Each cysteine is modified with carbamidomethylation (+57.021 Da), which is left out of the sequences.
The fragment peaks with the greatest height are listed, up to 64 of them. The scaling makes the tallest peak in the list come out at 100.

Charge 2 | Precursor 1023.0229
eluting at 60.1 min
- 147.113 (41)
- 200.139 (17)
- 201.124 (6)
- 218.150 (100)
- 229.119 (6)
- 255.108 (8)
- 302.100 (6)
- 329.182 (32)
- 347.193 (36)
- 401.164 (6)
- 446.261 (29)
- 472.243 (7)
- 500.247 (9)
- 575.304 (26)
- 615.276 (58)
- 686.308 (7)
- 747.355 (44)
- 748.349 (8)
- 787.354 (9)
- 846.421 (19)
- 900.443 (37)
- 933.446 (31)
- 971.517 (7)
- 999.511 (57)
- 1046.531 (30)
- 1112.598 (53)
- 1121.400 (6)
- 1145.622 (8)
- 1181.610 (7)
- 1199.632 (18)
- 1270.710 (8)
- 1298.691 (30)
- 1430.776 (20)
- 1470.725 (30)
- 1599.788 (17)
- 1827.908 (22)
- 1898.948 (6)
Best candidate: DRVEDATLVLSVGDEVEAK (firm, 99%)
Mods: none
Elemental formula: C86H145N23O34
Calculated mass: 2044.0324 Da
Precursor mass error: -0.6 ppm
Protein's organism: Escherichia coli
Precursor neutral mass: 2044.031 Da
Ions assigned: y2 = 218.150, b5 = 615.276, b9 = 999.511, b10 = 1112.598, y7 = 747.355, y1 = 147.113, b8 = 900.443, y3 = 347.193, y3-H2O = 329.182, y9 = 933.446, b12 = 1298.691, b14 = 1470.725, y10 = 1046.531, y4 = 446.261, y5 = 575.304, b17 = 1827.908, y14 = 1430.776, y8 = 846.421, b11 = 1199.632, b15 = 1599.788, y2-H2O = 200.139, b4 = 500.247, b7 = 787.354, y11 = 1145.622, b2-NH3 = 255.108, a9 = 971.517, b6 = 686.308, b11-H2O = 1181.610, b18 = 1898.948, y2-NH3 = 201.124, int. GDE = 302.100, int. VE = 229.119, int. VGDE = 401.164

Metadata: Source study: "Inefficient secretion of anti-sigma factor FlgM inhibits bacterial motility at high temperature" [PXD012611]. The sample under study is from Escherichia coli. Experimental condition: run type: fraction series; material: cells; pool: peptides of all growth temperatures (37°C and 42°C); extract: high pH reversed-phase peptide fraction. The protease here was trypsin. Instrument | Q Exactive.